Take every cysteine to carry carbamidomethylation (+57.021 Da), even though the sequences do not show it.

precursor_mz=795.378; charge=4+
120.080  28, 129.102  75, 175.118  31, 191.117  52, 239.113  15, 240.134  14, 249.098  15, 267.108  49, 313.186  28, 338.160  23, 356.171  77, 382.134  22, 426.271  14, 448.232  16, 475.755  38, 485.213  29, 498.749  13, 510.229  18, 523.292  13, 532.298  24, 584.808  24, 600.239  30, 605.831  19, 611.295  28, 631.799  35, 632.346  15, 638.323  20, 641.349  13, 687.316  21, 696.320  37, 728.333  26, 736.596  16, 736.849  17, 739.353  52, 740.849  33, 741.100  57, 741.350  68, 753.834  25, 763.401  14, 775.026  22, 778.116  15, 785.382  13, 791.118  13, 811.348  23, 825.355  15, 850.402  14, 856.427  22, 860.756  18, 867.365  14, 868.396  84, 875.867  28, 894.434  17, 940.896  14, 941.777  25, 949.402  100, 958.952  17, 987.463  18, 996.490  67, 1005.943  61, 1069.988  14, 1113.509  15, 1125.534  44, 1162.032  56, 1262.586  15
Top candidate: AFHEDKKPSKLFEDDEHEKEQYCIR - very strong
Molecular formula: C139H208N38O46S; Monoisotopic mass: 3177.4826 Da; Share of listed intensity explained: 82%; Cleavages seen: 22 of 24; Residues the ladder does not order: A1-F2, C23-I24
Ion assignments:
120.08 → Imm-F
175.12 → y_1
191.12 → a_2
239.11 → HE-CO internal
249.10 → HE-H2O internal
267.11 → HE internal
313.19 → KPS internal
338.16 → b_3-H2O
356.17 → b_3
382.13 → HED internal
426.27 → PSKL internal
448.23 → y_3
485.21 → b_4
498.75 → y_7(2+)
510.23 → HEDK internal
584.81 → b_10(2+)
600.24 → b_5
611.30 → y_4
631.80 → y_9(2+)
632.35 → b_11-H2O(2+)
641.35 → b_11(2+)
687.32 → y_10-H2O(2+)
696.32 → y_10(2+)
728.33 → b_6
739.35 → y_5
740.85 → y_23(4+)
741.10 → y_23(4+) isotope
741.35 → y_23(4+) 2nd isotope
753.83 → y_11(2+)
775.03 → y_18(3+)
791.12 → p-NH3(4+)
811.35 → y_12(2+)
856.43 → b_7
868.40 → y_6
875.87 → y_13(2+)
894.43 → b_15(2+)
940.90 → y_14-NH3(2+)
941.78 → y_22(3+)
949.40 → y_14(2+)
958.95 → b_16(2+)
987.46 → y_23(3+)
996.49 → y_7
1005.94 → y_15(2+)
1069.99 → y_16(2+)
1113.51 → y_17(2+)
1125.53 → y_8
1162.03 → y_18(2+)
1262.59 → y_9

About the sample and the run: Organism: Homo sapiens. Sample details: clinical group: histologically normal; time: fetal; material: heart; extract: basic reversed-phase peptide fractionation; method: basic reversed-phase fractionation, LTQ Orbitrap Elite; fraction: 27. The digesting enzyme was trypsin. Fragmentation was carried out by HCD.